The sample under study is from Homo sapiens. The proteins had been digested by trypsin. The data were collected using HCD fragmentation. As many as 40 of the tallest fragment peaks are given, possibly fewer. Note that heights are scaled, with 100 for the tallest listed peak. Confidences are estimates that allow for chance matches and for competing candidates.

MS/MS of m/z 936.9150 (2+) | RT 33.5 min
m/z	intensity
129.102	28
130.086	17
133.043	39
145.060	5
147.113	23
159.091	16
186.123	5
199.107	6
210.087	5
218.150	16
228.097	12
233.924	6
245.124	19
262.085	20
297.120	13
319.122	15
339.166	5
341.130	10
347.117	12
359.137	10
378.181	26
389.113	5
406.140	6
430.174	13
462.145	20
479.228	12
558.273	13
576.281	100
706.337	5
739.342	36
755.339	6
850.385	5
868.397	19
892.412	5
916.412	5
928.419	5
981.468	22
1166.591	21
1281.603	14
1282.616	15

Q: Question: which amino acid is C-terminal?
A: Lysine, written K.

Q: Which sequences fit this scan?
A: [Carbamyl]-TTC[Carbamidomethyl]WDGKLEYPTC[Carbamidomethyl]AK (99%)

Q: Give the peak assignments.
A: [(147.11, "y1"), (218.15, "y2"), (378.18, "y3"), (479.23, "y4"), (576.28, "y5"), (739.34, "y6"), (868.40, "y7"), (981.47, "y8"), (1166.59, "y10"), (1281.60, "y11"), (145.06, "b1"), (406.14, "b3"), (129.10, "y1-H2O"), (130.09, "y1-NH3"), (558.27, "y5-H2O"), (850.39, "y7-H2O"), (228.10, "b2-H2O"), (928.42, "parent-NH3++"), (186.12, "int. GK"), (199.11, "int. PT"), (262.09, "int. TC[Carbamidomethyl]"), (319.12, "int. C[Carbamidomethyl]W-CO"), (347.12, "int. C[Carbamidomethyl]W"), (359.14, "int. WDG"), (430.17, "int. PTC[Carbamidomethyl]A"), (462.15, "int. C[Carbamidomethyl]WD"), (133.04, "imm C(cam)"), (159.09, "imm W"), (1282.62, "y11 iso1")]

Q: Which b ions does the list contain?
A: b1 and b3.

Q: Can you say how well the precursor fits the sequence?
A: The m/z calculates to 936.9164, so the error is -1.5 ppm.

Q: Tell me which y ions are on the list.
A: y1, y2, y3, y4, y5, y6, y7, y8, y10 and y11.

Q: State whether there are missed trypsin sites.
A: Number missed: 1, directly after K7.